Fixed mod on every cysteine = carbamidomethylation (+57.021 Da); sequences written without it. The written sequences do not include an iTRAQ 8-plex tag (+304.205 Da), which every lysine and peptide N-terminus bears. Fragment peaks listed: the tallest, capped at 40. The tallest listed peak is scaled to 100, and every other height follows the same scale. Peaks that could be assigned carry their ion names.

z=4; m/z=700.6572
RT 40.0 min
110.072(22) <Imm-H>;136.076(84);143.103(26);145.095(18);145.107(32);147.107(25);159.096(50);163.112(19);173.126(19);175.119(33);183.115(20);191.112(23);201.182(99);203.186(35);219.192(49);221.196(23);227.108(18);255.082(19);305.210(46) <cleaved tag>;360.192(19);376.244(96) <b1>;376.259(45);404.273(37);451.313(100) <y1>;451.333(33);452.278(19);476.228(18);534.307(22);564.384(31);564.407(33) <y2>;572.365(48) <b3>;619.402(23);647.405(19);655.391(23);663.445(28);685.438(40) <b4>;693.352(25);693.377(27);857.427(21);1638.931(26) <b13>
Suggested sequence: APVLFQGIGHSLNPSNSLVLK (prob. 0.90)
Formula: C114[13C]14H211N33[15N]2O34
Precursor mass error: -9.7 ppm
Intensity explained: 30%
Bonds covered: 6 of 20
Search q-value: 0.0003
Source protein: Dolichyl-diphosphooligosaccharide--protein glycosyltransferase 48 kDa subunit (Ahy_B03g068147, A0A445A8R7)
Position in protein: 177-197

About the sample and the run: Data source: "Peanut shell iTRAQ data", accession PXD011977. Organism: Arachis hypogaea. Recorded for this sample: run type: fraction series; material: shell; extract: high-pH reversed-phase peptide fraction; itraq channels: mixed treatment conditions. Cleavage enzyme: trypsin. Acquisition was done on TripleTOF 5600.